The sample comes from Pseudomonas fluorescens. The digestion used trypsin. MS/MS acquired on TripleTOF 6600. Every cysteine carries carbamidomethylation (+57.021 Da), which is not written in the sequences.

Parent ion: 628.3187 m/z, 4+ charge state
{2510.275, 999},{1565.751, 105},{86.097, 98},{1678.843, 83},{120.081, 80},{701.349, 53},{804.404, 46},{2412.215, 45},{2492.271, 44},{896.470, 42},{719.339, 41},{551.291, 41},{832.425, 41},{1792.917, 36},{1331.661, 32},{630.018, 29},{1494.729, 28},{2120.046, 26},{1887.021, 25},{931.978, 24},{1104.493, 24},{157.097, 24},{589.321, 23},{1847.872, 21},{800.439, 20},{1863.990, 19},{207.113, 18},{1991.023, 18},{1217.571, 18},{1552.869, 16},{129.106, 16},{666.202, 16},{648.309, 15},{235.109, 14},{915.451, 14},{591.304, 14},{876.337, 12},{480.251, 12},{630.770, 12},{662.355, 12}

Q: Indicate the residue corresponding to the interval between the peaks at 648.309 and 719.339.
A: Here the gap is 71.030, a match for alanine (A) with its residue mass of 71.037.

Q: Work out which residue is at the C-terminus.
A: Residue: lysine (K).

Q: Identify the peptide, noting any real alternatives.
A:
1. VGSFEQALIAYFNRDHAELMAK [99%]

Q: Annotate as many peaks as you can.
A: y(6) at 662.355 | y(11) at 1331.661 | y(12) at 1494.729 | y(13) at 1565.751 | y(14) at 1678.843 | y(15)^2 at 896.470 | y(16)^2 at 931.978 | y(17) at 1991.023 | y(18) at 2120.046 | y(21)^3 at 804.404 | b(2) at 157.097 | b(6) at 648.309 | b(7) at 719.339 | b(8) at 832.425 | Imm-L/I at 86.097 | Imm-F at 120.081

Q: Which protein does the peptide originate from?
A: ATP synthase subunit alpha (atpA, C3K1E8), residues 465 to 486.

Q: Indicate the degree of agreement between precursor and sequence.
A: theoretical_mz=628.3179; error=+1.3 ppm.

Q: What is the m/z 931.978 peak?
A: At m/z 931.978: y(16)^2, corresponding to the last 16 residues (ALIAYFNRDHAELMAK), charge 2+.

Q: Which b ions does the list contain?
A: b2, b6, b7 and b8.